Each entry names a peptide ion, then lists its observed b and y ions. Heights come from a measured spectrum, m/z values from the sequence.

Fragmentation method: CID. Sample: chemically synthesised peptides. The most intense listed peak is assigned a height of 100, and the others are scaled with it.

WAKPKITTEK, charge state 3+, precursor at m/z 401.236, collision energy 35
147.113 6 y(1)
189.105 1 y(3)++
193.613 1 b(3)++
239.629 2 y(4)++
242.139 1 b(4)++
258.124 4 b(2)
276.155 1 y(2)
296.171 22 y(5)++
306.187 4 b(5)++
360.219 1 y(6)++
362.729 11 b(6)++
377.203 10 y(3)
386.219 100 b(3)
408.745 24 y(7)++
413.253 1 b(7)++
463.777 30 b(8)++
472.792 14 y(8)++
478.251 39 y(4)
483.271 1 b(4)
508.311 48 y(9)++
528.298 18 b(9)++
591.335 12 y(5)
611.366 7 b(5)
719.430 1 y(6)
724.450 1 b(6)
816.483 7 y(7)
825.498 1 b(7)
926.546 1 b(8)

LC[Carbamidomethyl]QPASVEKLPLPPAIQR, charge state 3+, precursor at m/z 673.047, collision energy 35
208.634 1 y(3)++
244.153 1 y(4)++
274.122 11 b(2)
292.679 2 y(5)++
303.178 1 y(2)
341.206 59 y(6)++
402.181 9 b(3)
416.262 2 y(3)
446.274 24 y(8)++
487.299 4 y(4)
499.233 6 b(4)
502.816 4 y(9)++
507.258 3 b(9)++
563.800 28 b(10)++
566.864 10 y(10)++
570.270 3 b(5)
584.352 21 y(5)
612.326 17 b(11)++
631.385 7 y(11)++
657.302 15 b(6)
680.919 3 y(12)++
681.404 60 y(6)
717.395 6 b(13)++
724.435 8 y(13)++
756.371 4 b(7)
759.954 4 y(14)++
794.488 7 y(7)
801.440 2 b(15)++
808.480 100 y(15)++
857.982 3 b(16)++
872.509 63 y(16)++
885.413 4 b(8)
891.541 49 y(8)
922.011 2 b(17)++
1004.625 2 y(9)
1013.508 5 b(9)
1126.593 19 b(10)
1132.720 2 y(10)
1223.645 1 b(11)
1261.763 1 y(11)
1336.729 11 b(12)
1601.872 1 b(15)

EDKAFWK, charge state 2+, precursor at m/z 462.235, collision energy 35
147.113 23 y(1)
245.077 4 b(2)
276.152 3 y(4)++
333.192 30 y(2)
340.200 70 y(5)++
373.172 4 b(3)
389.182 9 b(6)++
397.713 100 y(6)++
444.209 72 b(4)
480.261 37 y(3)
551.298 66 y(4)
591.277 7 b(5)
679.393 28 y(5)
777.357 44 b(6)
794.420 6 y(6)

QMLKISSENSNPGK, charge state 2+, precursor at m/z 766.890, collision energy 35
260.106 3 b(2)
301.187 33 y(3)
373.177 14 y(7)++
373.190 14 b(3)
415.230 6 y(4)
459.242 1 b(8)++
460.209 3 y(9)++
501.285 4 b(4)
502.262 6 y(5)
516.263 1 b(9)++
559.779 1 b(10)++
580.799 10 y(11)++
614.369 12 b(5)
616.305 18 y(6)
637.341 29 y(12)++
665.327 5 b(12)++
693.838 14 b(13)++
701.401 12 b(6)
702.861 27 y(13)++
745.348 12 y(7)
788.433 2 b(7)
832.380 22 y(8)
917.476 5 b(8)
919.412 100 y(9)
1031.519 2 b(9)
1032.496 74 y(10)
1118.551 3 b(10)
1160.591 25 y(11)
1232.594 23 b(11)
1273.675 12 y(12)
1329.647 1 b(12)
1386.668 5 b(13)
1404.715 2 y(13)

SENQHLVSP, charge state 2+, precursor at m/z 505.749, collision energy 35
203.103 51 y(2)
217.082 3 b(2)
298.625 1 b(5)++
331.125 1 b(3)
355.167 1 b(6)++
397.711 2 y(7)++
415.255 1 y(4)
448.217 19 b(8)++
459.183 1 b(4)
462.233 3 y(8)++
552.314 2 y(5)
596.242 7 b(5)
680.373 2 y(6)
709.326 2 b(6)
794.416 4 y(7)
808.395 100 b(7)
895.427 54 b(8)

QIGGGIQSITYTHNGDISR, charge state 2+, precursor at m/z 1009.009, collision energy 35
299.171 1 b(3)
375.235 29 y(3)
413.214 2 b(5)
490.262 3 y(4)
526.298 4 b(6)
547.283 16 y(5)
582.276 2 y(10)++
654.357 4 b(7)
661.326 33 y(6)
682.334 1 y(12)++
741.389 3 b(8)
746.363 13 y(13)++
764.381 10 b(15)++
798.385 43 y(7)
802.905 5 y(14)++
831.416 9 y(15)++
854.473 9 b(9)
859.926 6 y(16)++
878.437 4 b(17)++
888.437 58 y(17)++
899.433 67 y(8)
944.979 13 y(18)++
955.521 9 b(10)
1062.496 43 y(9)
1118.584 5 b(11)
1163.544 100 y(10)
1219.632 6 b(12)
1276.628 18 y(11)
1356.691 4 b(13)
1363.660 41 y(12)
1470.734 2 b(14)
1491.719 18 y(13)
1604.803 1 y(14)
1642.782 7 b(16)
1661.824 1 y(15)
1718.846 1 y(16)
1755.866 2 b(17)
1775.867 3 y(17)
1842.898 1 b(18)

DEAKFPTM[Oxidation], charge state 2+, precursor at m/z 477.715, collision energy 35
166.053 6 y(1)
245.077 55 b(2)
267.101 1 y(2)
296.142 1 b(5)++
316.114 16 b(3)
320.162 1 y(5)++
355.681 1 y(6)++
364.154 14 y(3)
395.193 1 b(7)++
420.202 1 y(7)++
444.209 10 b(4)
511.222 25 y(4)
591.277 9 b(5)
639.317 29 y(5)
688.330 2 b(6)
710.354 100 y(6)
789.378 11 b(7)
839.397 1 y(7)

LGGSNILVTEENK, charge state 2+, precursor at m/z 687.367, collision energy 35
228.134 1 b(3)
261.156 5 y(2)
315.166 3 b(4)
360.182 1 y(6)++
390.198 7 y(3)
429.209 6 b(5)
473.266 1 y(8)++
519.241 18 y(4)
530.288 1 y(9)++
542.293 22 b(6)
602.314 7 y(11)++
620.289 100 y(5)
630.825 3 y(12)++
655.377 20 b(7)
719.357 54 y(6)
754.446 26 b(8)
832.441 90 y(7)
855.493 6 b(9)
945.525 15 y(8)
984.536 4 b(10)
1059.568 7 y(9)
1113.579 5 b(11)
1146.600 3 y(10)
1203.622 3 y(11)
1227.622 3 b(12)
1260.643 3 y(12)